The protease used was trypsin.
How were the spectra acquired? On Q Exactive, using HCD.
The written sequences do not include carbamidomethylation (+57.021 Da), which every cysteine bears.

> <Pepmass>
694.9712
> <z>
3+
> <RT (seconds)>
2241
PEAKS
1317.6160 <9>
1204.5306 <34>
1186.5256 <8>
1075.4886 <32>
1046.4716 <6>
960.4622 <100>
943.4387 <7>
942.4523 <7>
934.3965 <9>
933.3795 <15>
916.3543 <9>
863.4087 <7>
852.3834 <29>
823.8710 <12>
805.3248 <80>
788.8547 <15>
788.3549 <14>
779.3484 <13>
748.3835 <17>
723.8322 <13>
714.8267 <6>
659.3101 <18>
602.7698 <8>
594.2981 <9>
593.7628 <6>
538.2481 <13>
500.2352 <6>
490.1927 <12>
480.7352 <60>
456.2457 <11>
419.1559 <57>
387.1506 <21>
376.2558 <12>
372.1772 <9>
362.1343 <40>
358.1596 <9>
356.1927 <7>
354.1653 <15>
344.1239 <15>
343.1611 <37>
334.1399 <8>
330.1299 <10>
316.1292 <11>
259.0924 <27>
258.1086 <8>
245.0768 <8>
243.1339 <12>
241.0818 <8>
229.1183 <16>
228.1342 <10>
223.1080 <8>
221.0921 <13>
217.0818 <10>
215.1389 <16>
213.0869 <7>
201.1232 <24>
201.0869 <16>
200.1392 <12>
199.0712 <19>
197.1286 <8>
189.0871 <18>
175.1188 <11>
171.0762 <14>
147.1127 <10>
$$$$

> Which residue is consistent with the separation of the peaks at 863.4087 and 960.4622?
The step is 97.0535; proline (P) has residue mass 97.0528 and matches it.

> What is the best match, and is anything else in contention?
ESYGAEEIEDPDNEETKK
Probability: 0.99
Competing matches: none in contention

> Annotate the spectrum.
y1 at 147.1127; a2 at 189.0871; b2-H2O at 199.0712; internal-AE at 201.0869; internal-DP at 213.0869; internal-EI-CO at 215.1389; b2 at 217.0818; internal-YG at 221.0921; internal-EE-H2O at 241.0818; internal-EI at 243.1339; internal-ED at 245.0768; internal-GAE at 258.1086; internal-EE at 259.0924; internal-AEE at 330.1299; internal-EEI-H2O at 354.1653; internal-IED at 358.1596; b3-H2O at 362.1343; internal-EEI at 372.1772; y3 at 376.2558; internal-GAEE at 387.1506; b4-H2O at 419.1559; y8++ at 480.7352; b5-H2O at 490.1927; y9++ at 538.2481; y10-H2O++ at 593.7628; y10++ at 602.7698; y11++ at 659.3101; y12-H2O++ at 714.8267; y12++ at 723.8322; y6 at 748.3835; y13-H2O++ at 779.3484; y13++ at 788.3549; y13++ isotope at 788.8547; y14++ at 823.8710; y15++ at 852.3834; y7 at 863.4087; y8-H2O at 942.4523; y8-NH3 at 943.4387; y8 at 960.4622; y9 at 1075.4886; y10-H2O at 1186.5256; y10 at 1204.5306; y11 at 1317.6160

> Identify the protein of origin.
EF-hand domain-containing protein (PLOB_00001009, A0ABN8N442), residues 127 to 144.

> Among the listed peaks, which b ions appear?
b2.